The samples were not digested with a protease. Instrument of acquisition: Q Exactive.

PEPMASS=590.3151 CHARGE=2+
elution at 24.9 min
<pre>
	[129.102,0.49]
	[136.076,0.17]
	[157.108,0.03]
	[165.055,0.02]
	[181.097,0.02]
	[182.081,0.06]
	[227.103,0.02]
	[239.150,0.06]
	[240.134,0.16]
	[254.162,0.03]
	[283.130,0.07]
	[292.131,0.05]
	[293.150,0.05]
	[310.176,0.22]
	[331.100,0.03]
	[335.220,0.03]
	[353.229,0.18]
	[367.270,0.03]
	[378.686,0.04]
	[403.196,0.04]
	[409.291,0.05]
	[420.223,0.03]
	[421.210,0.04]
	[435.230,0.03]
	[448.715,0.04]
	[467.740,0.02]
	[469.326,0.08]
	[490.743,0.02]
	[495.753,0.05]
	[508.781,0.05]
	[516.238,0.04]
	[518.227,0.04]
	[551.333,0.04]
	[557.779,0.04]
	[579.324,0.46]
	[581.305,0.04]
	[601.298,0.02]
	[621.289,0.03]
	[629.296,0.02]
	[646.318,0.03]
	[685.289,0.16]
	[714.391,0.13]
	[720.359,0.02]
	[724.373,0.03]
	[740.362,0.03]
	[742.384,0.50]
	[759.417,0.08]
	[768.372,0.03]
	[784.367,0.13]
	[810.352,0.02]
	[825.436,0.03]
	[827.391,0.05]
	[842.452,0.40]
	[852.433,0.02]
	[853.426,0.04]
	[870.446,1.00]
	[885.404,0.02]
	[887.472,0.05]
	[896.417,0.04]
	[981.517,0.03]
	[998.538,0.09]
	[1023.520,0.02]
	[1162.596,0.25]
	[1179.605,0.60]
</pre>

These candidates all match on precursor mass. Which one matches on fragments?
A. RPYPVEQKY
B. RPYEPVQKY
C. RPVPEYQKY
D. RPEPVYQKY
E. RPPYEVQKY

RPVPEYQKY, choice C. Matched b and y ion counts: 7 for A, 7 for B, 11 for C, 9 for D and 7 for E.

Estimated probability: 99%
Annotated peaks:
182.081  y1
310.176  y2
601.298  y4
827.391  y6
1023.520  y8
254.162  b2
353.229  b3
579.324  b5
742.384  b6
870.446  b7
998.538  b8
293.150  y2-NH3
420.223  y3-H2O
421.210  y3-NH3
335.220  b3-H2O
724.373  b6-H2O
852.433  b7-H2O
853.426  b7-NH3
981.517  b8-NH3
551.333  a5
714.391  a6
842.452  a7
581.305  parent-H2O^2
227.103  internal PE
292.131  internal YQ
518.227  internal PEYQ
646.318  internal PEYQK
136.076  immonium Y